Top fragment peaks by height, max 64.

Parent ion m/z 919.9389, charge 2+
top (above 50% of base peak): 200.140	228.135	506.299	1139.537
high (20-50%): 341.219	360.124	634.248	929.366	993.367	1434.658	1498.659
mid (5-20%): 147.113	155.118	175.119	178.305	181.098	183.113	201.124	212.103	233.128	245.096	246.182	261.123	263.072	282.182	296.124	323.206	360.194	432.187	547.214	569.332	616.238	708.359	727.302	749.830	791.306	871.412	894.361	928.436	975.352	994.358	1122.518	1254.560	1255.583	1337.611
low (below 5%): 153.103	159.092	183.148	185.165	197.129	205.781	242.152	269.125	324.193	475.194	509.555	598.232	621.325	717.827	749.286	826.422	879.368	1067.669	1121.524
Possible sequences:
- NLIPM[+15.9949]DPNGYSDPYVK, very high
Elemental formula: C82H123N19O27S | Calculated monoisotopic mass: 1837.8557 Da | Precursor error: +4.1 ppm | Order not fixed by the main ion series: N1-L2, P4-M5, P7-N8, G9-Y10, P13-Y14
Marked peaks: y1+ 147.113, a2+ 200.140, internal PN 212.103, b2+ 228.135, internal PY-CO 233.128, internal PM[+15.9949] 245.096, y2+ 246.182, internal PY 261.123, internal M[+15.9949]D 263.072, internal PNG 269.125, b3-H2O+ 323.206, b3-NH3+ 324.193, b3+ 341.219, internal PM[+15.9949]D 360.124, internal PYV 360.194, internal PNGY 432.187, y4+ 506.299, y5+ 621.325, internal PNGYSD 634.248, y6+ 708.359, y13-CH4SO++ 717.827, y13++ 749.830, y8+ 928.436, y10-H2O+ 1121.524, y10-NH3+ 1122.518, y10+ 1139.537, y11+ 1254.560, y12-CH4SO+ 1337.611, y13-CH4SO+ 1434.658, y13+ 1498.659

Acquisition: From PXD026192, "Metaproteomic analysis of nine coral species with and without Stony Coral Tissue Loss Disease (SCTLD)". Sample conditions: organism: Pseudodiploria clivosa; material: coral nubbin (tissue with skeleton). The enzyme used for digestion was trypsin. MS/MS acquired on Orbitrap Fusion Lumos.